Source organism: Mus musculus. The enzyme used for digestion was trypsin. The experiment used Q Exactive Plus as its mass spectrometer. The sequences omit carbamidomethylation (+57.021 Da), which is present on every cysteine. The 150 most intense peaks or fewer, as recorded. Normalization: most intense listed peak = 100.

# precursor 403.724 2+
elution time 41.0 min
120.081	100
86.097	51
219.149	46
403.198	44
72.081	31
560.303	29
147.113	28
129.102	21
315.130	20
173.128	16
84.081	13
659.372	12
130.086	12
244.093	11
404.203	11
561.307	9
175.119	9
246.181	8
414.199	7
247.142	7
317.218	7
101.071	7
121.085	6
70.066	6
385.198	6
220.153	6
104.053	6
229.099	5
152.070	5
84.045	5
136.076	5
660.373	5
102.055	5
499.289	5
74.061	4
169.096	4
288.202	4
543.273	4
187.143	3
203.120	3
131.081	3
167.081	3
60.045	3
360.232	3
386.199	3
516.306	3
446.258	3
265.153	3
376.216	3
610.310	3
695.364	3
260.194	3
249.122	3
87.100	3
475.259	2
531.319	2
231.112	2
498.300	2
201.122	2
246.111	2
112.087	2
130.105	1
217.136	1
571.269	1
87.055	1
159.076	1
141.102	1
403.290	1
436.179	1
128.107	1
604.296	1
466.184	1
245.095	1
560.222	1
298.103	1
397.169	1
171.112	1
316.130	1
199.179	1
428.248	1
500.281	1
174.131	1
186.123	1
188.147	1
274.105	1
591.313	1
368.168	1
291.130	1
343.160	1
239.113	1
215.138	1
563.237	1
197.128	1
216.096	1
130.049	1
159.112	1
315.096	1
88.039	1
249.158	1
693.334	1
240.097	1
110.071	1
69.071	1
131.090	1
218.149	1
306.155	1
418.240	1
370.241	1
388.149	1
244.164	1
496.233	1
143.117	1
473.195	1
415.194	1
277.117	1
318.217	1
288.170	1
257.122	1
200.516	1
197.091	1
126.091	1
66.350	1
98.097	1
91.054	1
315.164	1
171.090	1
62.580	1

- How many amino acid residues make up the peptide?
  Length: 7 residues.

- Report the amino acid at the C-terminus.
  Lysine (K)

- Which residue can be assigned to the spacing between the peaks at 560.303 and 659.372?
  The gap amounts to 99.069; the matching residue is valine (V) at residue mass 99.068.

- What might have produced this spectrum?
  FVNEAVK
Probability correct: 99%
Other candidates: nothing close

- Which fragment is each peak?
  147.113 -> y1, 246.181 -> y2, 317.218 -> y3, 446.258 -> y4, 560.303 -> y5, 659.372 -> y6, 247.142 -> b2, 129.102 -> y1-H2O, 130.086 -> y1-NH3, 428.248 -> y4-H2O, 543.273 -> y5-NH3, 219.149 -> a2, 143.117 -> internal AV-CO, 171.112 -> internal AV, 216.096 -> internal NE-CO, 244.093 -> internal NE, 315.130 -> internal NEA, 343.160 -> internal VNE, 414.199 -> internal VNEA, 72.081 -> Imm-V, 84.045 -> Imm-E-H2O, 84.081 -> Imm-K-NH3, 87.055 -> Imm-N, 102.055 -> Imm-E, 120.081 -> Imm-F, 121.085 -> Imm-F isotope, 130.105 -> y1-H2O isotope, 131.090 -> y1-NH3 isotope, 220.153 -> a2 isotope, 245.095 -> internal NE isotope, 316.130 -> internal NEA isotope, 561.307 -> y5 isotope, 660.373 -> y6 isotope

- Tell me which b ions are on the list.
  b2.

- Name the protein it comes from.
  Rho guanine nucleotide exchange factor 11 (Arhgef11, Q68FM7), residues 949 to 955.

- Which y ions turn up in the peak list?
  y1, y2, y3, y4, y5 and y6.